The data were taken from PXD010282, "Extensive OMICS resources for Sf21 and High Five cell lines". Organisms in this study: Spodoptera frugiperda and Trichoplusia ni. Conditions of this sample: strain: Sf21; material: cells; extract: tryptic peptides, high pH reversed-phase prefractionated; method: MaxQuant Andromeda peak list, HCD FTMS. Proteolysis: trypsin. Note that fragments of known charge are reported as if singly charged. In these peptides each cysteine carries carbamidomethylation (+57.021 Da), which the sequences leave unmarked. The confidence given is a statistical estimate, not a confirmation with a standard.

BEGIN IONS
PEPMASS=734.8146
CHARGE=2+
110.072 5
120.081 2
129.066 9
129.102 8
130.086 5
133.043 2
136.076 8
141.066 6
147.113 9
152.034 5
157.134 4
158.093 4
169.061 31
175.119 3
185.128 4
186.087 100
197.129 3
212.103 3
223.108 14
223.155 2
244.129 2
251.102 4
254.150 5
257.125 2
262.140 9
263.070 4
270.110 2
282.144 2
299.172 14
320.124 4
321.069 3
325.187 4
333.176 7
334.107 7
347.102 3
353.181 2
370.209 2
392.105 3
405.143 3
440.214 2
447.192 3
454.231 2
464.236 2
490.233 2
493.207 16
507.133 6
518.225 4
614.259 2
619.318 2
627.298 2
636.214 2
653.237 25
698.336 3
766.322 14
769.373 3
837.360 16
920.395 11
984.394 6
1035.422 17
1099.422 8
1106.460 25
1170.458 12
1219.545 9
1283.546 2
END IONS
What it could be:
  GQIADM[Oxidation]ALCCADK (0.99)
Chemical formula: C57H97N17O22S3
Precursor error: -0.7 ppm
Bonds covered: 11 of 12
Neutral mass: 1467.615 Da
Stretches of unproven order: G1-Q2
Annotated peaks: 129.102 -> y1-H2O; 130.086 -> y1-NH3; 133.043 -> imm. C(cam); 147.113 -> y1; 157.134 -> IA-CO internal; 158.093 -> a2; 169.061 -> b2-NH3; 185.128 -> IA internal; 186.087 -> b2; 244.129 -> y2-H2O; 262.140 -> y2; 263.070 -> DM[Oxidation] internal; 282.144 -> b3-NH3; 299.172 -> b3; 321.069 -> CC internal; 333.176 -> y3; 334.107 -> ADM[Oxidation] internal; 347.102 -> CAD internal; 353.181 -> b4-NH3; 370.209 -> b4; 392.105 -> CCA internal; 405.143 -> ADM[Oxidation]A internal; 447.192 -> IADM[Oxidation] internal; 493.207 -> y4; 507.133 -> CCAD internal; 614.259 -> b6-H2O; 636.214 -> y5-NH3; 653.237 -> y5; 766.322 -> y6; 837.360 -> y7; 920.395 -> y8-CH4SO; 984.394 -> y8; 1035.422 -> y9-CH4SO; 1099.422 -> y9; 1106.460 -> y10-CH4SO; 1170.458 -> y10; 1219.545 -> y11-CH4SO; 1283.546 -> y11